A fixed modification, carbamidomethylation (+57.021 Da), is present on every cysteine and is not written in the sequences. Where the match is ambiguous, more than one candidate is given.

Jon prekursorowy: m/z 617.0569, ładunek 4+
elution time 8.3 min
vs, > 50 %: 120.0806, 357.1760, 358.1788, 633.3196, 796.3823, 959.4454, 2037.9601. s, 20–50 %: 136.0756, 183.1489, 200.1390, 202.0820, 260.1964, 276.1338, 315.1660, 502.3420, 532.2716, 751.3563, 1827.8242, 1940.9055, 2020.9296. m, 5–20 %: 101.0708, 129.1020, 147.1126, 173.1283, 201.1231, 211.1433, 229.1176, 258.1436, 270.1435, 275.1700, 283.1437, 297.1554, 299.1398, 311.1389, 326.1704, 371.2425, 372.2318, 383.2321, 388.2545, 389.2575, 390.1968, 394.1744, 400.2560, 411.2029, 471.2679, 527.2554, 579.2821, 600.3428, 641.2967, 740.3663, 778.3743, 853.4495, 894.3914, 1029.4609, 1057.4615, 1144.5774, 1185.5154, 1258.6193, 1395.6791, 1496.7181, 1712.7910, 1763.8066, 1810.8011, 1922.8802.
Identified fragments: {"147.1126": "y1", "275.1700": "y2", "390.1968": "y3", "527.2554": "y4", "641.2967": "y5", "740.3663": "y6", "853.4495": "y7", "1144.5774": "y9", "1258.6193": "y10", "1395.6791": "y11", "1496.7181": "y12", "1712.7910": "y14", "1827.8242": "y15", "1940.9055": "y16", "2037.9601": "y17", "201.1231": "b2", "315.1660": "b3", "129.1020": "y1-H2O", "258.1436": "y2-NH3", "1810.8011": "y15-NH3", "1922.8802": "y16-H2O", "2020.9296": "y17-NH3", "297.1554": "b3-H2O", "173.1283": "a2", "326.1704": "internal-PLD", "101.0708": "imm Q", "136.0756": "imm Y"}
Possible sequences:
#1 ISNIPLDSETHNYQIVNHDQK (confidence 99%)
Modified residues: none
Molecular formula: C106H165N31O37
Monoisotopic mass: 2464.1983 Da
Error: +0.1 ppm
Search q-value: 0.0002
Measured neutral mass: 2464.198 Da
Residues the ladder does not order: I1-S2, S8-E9, Y13-Q14
Probably co-isolated: AGFYYTGVNDK [z=2] - b3 276.1338, y5 532.2716, y6 633.3196, y7 796.3823, y8 959.4454

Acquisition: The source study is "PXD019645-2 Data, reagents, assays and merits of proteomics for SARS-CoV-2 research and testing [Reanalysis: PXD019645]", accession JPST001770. Digested with trypsin. The mass spectrometer was Orbitrap Fusion Lumos.